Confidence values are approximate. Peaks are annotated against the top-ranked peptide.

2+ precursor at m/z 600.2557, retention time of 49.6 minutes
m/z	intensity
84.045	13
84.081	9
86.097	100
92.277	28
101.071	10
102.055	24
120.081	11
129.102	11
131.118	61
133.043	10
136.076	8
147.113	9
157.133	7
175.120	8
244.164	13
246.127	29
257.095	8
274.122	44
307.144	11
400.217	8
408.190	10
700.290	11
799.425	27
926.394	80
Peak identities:
m/z 147.113: y1
m/z 307.144: y2
m/z 408.190: y3
m/z 700.290: y5
m/z 926.394: y7
m/z 274.122: b2
m/z 129.102: y1-H2O
m/z 246.127: a2
m/z 84.045: immonium E-H2O
m/z 84.081: immonium K-NH3
m/z 86.097: immonium L/I
m/z 102.055: immonium E
m/z 133.043: immonium C(cam)
m/z 136.076: immonium Y
Call: IC[Carbamidomethyl]PEYETC[Carbamidomethyl]K, probability 99%
Mods: carbamidomethylation on C2 and carbamidomethylation on C8; Molecular formula: C50H78N12O18S2; Theoretical neutral mass: 1198.4998 Da; Precursor error: -2.5 ppm; Bond coverage: 5 of 8

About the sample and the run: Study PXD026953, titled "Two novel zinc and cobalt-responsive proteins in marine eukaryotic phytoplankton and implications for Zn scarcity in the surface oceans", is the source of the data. Digestion of the proteins employed trypsin. Instrument for these spectra: Q Exactive.